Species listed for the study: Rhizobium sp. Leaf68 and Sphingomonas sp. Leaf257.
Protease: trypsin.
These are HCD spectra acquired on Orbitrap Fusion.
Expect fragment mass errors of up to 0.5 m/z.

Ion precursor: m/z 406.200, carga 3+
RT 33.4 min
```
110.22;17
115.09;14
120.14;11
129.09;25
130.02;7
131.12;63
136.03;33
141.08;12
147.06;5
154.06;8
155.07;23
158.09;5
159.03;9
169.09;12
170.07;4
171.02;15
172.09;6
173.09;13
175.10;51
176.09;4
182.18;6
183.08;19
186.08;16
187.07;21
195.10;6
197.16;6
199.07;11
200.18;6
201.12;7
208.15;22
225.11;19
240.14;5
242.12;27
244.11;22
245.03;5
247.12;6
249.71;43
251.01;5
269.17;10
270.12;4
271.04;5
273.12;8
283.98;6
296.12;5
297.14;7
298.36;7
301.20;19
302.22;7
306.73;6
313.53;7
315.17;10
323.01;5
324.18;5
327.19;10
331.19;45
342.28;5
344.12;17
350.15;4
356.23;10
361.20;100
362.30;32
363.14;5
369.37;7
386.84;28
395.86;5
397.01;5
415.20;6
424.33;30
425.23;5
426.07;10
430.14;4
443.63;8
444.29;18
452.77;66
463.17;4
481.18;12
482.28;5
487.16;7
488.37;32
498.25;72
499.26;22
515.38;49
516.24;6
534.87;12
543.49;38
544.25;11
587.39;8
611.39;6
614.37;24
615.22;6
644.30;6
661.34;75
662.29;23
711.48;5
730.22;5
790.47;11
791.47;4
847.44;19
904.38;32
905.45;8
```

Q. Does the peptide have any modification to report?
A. No, nothing to report.

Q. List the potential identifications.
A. LQAGGEYHWR - 99%

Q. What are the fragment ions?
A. immonium Y 136.03, y1-NH3 158.09, immonium W 159.03, y1 175.10, b2-NH3 225.11, b2 242.12, y3^2 249.71, y4^2 331.19, y2-NH3 344.12, y2 361.20, y2 isotope 362.30, y5-H2O^2 386.84, y5^2 395.86, y6^2 424.33, y7^2 452.77, y3-NH3 481.18, y3-NH3 isotope 482.28, y8^2 488.37, y3 498.25, y3 isotope 499.26, y4-NH3 644.30, y4 661.34, y4 isotope 662.29, y5 790.47, y5 isotope 791.47, y6 847.44, y7 904.38, y7 isotope 905.45